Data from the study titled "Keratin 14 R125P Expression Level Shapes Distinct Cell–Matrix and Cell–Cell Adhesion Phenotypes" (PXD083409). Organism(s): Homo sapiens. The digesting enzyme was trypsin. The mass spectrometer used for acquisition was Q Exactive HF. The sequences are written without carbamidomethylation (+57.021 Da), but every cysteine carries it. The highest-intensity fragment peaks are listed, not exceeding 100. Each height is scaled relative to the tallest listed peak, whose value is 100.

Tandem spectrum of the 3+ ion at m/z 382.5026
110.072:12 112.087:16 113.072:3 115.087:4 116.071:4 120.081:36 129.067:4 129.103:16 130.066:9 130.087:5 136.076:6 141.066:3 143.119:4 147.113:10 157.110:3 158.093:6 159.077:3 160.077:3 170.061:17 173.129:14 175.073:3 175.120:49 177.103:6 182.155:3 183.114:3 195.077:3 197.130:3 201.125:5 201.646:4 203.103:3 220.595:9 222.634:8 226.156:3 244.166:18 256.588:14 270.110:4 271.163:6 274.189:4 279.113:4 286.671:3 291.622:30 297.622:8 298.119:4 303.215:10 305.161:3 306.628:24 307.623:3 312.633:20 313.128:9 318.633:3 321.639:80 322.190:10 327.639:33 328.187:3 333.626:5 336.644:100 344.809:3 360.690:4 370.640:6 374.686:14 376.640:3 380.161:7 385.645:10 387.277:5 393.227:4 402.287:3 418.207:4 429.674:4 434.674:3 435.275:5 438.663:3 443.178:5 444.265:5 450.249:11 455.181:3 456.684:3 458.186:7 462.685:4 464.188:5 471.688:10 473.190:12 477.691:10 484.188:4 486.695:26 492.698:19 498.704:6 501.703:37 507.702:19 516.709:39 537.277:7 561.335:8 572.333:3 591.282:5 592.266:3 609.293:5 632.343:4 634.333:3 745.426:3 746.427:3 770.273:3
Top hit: ISSADPSGAFR with a calcium ion in place of two protons (+37.947 Da) (unlocalised) [0.90]
Protein match: Laminin subunit beta-3 (LAMB3, Q13751); Protein positions: 706-716
Fragment assignments: {"immonium R-NH3": 112.09, "immonium F": 120.08, "y1-H2O": 157.11, "y1-NH3": 158.09, "a2": 173.13, "y1": 175.12, "b2-H2O": 183.11, "b2": 201.13, "y2-NH3": 305.16, "y2": 322.19, "y10³⁺": 344.81, "y7-NH3²⁺": 385.65, "y3": 393.23, "y8²⁺": 429.67, "y4": 450.25, "y9-H2O²⁺": 464.19, "y9²⁺": 473.19, "y10-H2O²⁺": 507.70, "y10²⁺": 516.71, "y5": 537.28, "y6": 634.33, "y7-NH3": 770.27}